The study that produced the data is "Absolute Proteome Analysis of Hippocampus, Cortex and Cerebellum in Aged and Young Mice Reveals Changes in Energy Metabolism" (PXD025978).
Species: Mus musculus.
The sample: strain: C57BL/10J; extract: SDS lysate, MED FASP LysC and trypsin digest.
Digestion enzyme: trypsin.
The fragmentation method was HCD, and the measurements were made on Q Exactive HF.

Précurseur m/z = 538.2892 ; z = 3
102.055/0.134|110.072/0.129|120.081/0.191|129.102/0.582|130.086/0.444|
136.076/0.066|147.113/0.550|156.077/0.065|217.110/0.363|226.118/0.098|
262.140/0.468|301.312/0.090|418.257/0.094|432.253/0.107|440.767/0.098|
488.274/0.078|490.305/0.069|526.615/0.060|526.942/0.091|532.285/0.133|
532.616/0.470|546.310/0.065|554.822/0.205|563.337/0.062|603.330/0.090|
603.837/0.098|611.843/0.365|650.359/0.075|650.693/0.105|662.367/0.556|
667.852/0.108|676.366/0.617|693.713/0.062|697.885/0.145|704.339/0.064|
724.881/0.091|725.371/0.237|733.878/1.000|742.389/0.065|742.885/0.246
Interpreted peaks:
m/z 102.06: immonium E
m/z 110.07: immonium H
m/z 120.08: immonium F
m/z 129.10: y1-H2O
m/z 130.09: y1-NH3
m/z 147.11: y1
m/z 262.14: y2
m/z 432.25: b7-NH3(2+)
m/z 440.77: b7(2+)
m/z 490.31: b8(2+)
m/z 532.29: p-H2O(3+)
m/z 532.62: p-NH3(3+)
m/z 546.31: b9-NH3(2+)
m/z 554.82: b9(2+)
m/z 603.33: b10-NH3(2+)
m/z 603.84: b10-NH3(2+) isotope
m/z 611.84: b10(2+)
m/z 667.85: b11-NH3(2+)
m/z 676.37: b11(2+)
m/z 725.37: b12-NH3(2+)
m/z 733.88: b12(2+)
Candidates:
#1 FGRIRLHVENEDK (prob. 99%)
PTMs: none | Molecular formula: C70H113N23O21 | Monoisotopic mass: 1611.8481 Da | Precursor mass error: -1.5 ppm | Share of listed intensity explained: 71% | Cleavages seen: 6 of 12 | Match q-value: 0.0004 | Protein match: Coatomer subunit delta (Arcn1, Q5XJY5) | Position in protein: 310-322 | Organism: Mus musculus | Residues the ladder does not order: F1-H7